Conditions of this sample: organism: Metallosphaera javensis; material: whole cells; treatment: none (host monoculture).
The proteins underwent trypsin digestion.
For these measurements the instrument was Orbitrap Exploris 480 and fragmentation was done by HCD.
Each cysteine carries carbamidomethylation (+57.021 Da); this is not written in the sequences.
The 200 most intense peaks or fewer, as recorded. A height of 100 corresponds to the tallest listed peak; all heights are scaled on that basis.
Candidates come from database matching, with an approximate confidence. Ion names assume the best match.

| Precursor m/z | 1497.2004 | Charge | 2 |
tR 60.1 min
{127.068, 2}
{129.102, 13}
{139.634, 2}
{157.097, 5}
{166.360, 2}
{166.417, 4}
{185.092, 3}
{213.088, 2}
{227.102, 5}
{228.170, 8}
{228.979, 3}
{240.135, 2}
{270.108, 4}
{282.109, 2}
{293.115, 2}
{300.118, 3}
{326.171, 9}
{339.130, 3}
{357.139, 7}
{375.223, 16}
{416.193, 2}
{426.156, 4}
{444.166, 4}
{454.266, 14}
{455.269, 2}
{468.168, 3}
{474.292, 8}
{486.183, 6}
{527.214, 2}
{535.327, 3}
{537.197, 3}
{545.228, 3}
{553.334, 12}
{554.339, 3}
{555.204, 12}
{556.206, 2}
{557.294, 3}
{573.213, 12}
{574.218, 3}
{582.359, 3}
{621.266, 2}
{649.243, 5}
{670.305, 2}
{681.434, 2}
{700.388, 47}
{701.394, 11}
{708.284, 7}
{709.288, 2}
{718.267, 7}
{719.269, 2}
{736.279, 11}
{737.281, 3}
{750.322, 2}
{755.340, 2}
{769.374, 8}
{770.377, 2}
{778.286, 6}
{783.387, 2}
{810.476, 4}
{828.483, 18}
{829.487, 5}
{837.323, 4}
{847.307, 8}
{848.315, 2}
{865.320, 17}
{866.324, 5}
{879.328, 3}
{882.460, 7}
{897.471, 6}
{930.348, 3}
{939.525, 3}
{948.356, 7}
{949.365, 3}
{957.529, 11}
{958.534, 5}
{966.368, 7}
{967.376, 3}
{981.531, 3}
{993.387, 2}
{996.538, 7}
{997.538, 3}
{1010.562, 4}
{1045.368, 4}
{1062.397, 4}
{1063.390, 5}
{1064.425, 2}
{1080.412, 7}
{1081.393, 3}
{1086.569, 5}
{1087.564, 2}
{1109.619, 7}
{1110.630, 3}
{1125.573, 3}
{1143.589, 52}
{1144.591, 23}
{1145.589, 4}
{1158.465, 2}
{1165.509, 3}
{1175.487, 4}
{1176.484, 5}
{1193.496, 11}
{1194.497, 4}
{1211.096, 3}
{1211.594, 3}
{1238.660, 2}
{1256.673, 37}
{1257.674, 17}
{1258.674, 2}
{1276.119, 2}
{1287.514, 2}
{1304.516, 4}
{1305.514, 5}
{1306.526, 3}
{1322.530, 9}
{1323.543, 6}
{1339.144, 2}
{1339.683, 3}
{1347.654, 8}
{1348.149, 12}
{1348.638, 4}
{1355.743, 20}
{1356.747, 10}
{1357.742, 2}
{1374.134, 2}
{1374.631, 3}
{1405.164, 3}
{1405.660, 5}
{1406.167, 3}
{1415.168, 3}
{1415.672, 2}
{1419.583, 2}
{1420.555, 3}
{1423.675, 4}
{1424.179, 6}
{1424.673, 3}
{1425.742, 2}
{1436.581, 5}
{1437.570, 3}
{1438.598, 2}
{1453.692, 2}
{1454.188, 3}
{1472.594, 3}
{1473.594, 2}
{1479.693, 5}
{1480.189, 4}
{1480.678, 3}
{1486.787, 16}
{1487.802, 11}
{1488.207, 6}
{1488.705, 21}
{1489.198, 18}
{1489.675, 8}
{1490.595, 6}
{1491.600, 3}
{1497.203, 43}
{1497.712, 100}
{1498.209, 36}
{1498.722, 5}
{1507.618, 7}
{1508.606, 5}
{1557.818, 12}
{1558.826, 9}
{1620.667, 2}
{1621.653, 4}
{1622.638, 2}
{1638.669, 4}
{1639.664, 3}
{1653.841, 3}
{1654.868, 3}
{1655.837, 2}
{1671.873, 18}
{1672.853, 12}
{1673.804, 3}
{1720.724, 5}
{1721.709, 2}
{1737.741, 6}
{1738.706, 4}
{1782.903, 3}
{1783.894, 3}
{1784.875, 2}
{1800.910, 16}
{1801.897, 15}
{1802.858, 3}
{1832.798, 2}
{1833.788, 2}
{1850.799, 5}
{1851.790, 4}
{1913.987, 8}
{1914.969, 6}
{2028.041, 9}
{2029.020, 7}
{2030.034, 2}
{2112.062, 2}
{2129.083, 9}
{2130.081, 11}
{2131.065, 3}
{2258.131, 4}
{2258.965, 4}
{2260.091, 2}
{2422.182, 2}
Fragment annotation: 375.223 y3, 474.292 y4, 700.388 y6, 828.483 y7, 957.529 y8, 1086.569 y9, 1143.589 y10, 1256.673 y11, 1355.743 y12, 1486.787 y13, 1557.818 y14, 1671.873 y15, 1800.910 y16, 1913.987 y17, 2028.041 y18, 2129.083 y19, 2258.131 y20, 1211.096 y21++, 1347.654 y24++, 1405.164 y25++, 1453.692 y26++, 185.092 b2, 300.118 b3, 357.139 b4, 573.213 b6, 736.279 b7, 865.320 b8, 966.368 b9, 1080.412 b10, 1193.496 b11, 1322.530 b12, 1436.581 b13, 1507.618 b14, 1638.669 b15, 1737.741 b16, 1850.799 b17, 1374.134 b25++, 1423.675 b26++, 810.476 y7-H2O, 1125.573 y10-H2O, 1238.660 y11-H2O, 1653.841 y15-H2O, 1782.903 y16-H2O, 2112.062 y19-NH3, 1339.144 y24-NH3++, 282.109 b3-H2O, 339.130 b4-H2O, 555.204 b6-H2O, 718.267 b7-H2O, 847.307 b8-H2O, 948.356 b9-H2O, 1062.397 b10-H2O, 1063.390 b10-NH3, 1175.487 b11-H2O, 1304.516 b12-H2O, 1305.514 b12-NH3, 1490.595 b14-NH3, 1832.798 b17-H2O, 1833.788 b17-NH3, 1415.168 b26-NH3++, 157.097 a2, 708.284 a7, 837.323 a8, 1488.207 precursor-H2O++, 1497.203 precursor++, 213.088 PD internal, 227.102 PE internal, 228.170 VK internal, 270.108 PDG internal, 293.115 EY internal, 326.171 PEV internal, 416.193 NAMV internal, 454.266 KPEV internal, 486.183 PDGSE internal, 553.334 PEVKV internal, 649.243 PDGSEY internal, 455.269 KPEV internal 13C, 554.339 PEVKV internal 13C, 556.206 b6-H2O 13C, 574.218 b6 13C, 701.394 y6 13C, 709.288 a7 13C, 719.269 b7-H2O 13C, 737.281 b7 13C, 829.487 y7 13C, 848.315 b8-H2O 13C, 866.324 b8 13C, 949.365 b9-H2O 13C, 958.534 y8 13C, 967.376 b9 13C, 1087.564 y9 13C, 1144.591 y10 13C, 1145.589 y10 13C2, 1176.484 b11-H2O 13C, 1194.497 b11 13C, 1211.594 y21++ 13C, 1257.674 y11 13C, 1258.674 y11 13C2, 1306.526 b12-NH3 13C, 1323.543 b12 13C, 1348.149 y24++ 13C, 1356.747 y12 13C, 1357.742 y12 13C2, 1374.631 b25++ 13C, 1405.660 y25++ 13C, 1406.167 y25++ 13C2, 1415.672 b26-NH3++ 13C, 1424.179 b26++ 13C, 1424.673 b26++ 13C2, 1454.188 y26++ 13C, 1487.802 y13 13C, 1491.600 b14-NH3 13C, 1497.712 precursor++ 13C, 1498.209 precursor++ 13C2, 1498.722 precursor++ 13C3, 1558.826 y14 13C, 1639.664 b15 13C, 1783.894 y16-H2O 13C, 1851.790 b17 13C, 2130.081 y19 13C
Suggested sequence: SPDGSEYETNLENAMVIGEEKPEVKVE
Estimated probability: 0.99
Not ruled out: n/a
Mods: none
Monoisotopic mass: 2992.3859 Da
Mass error: +0.1 ppm
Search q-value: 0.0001